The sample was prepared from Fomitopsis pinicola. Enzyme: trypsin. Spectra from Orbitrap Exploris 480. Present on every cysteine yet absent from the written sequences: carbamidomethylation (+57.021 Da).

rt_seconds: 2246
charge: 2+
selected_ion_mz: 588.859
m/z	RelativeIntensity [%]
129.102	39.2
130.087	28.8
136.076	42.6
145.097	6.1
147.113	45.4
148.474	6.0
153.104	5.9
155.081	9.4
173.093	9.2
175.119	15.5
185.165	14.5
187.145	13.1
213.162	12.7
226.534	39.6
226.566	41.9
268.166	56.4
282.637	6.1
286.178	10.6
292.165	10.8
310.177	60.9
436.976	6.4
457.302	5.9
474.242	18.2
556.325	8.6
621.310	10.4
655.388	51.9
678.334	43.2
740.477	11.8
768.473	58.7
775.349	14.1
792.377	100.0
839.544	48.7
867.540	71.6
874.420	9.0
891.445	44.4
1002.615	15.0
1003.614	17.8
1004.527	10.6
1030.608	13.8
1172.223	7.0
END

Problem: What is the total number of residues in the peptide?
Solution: 11 residues in total.

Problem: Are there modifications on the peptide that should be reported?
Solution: Negative.

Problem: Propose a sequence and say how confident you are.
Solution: RGLAGTVLVYK
Estimated confidence: 99%

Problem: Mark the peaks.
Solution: 147.113 = y1+, 310.177 = y2+, 556.325 = b6+, 655.388 = b7+, 768.473 = b8+, 867.540 = b9+, 1030.608 = b10+, 129.102 = y1-H2O+, 130.087 = y1-NH3+, 292.165 = y2-H2O+, 740.477 = a8+, 839.544 = a9+, 1002.615 = a10+, 136.076 = imm. Y, 1003.614 = a10+ isotope

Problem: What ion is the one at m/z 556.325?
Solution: That peak, m/z 556.325, is b6+: the first 6 residues (RGLAGT), charge 1+.

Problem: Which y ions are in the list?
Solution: y1 and y2.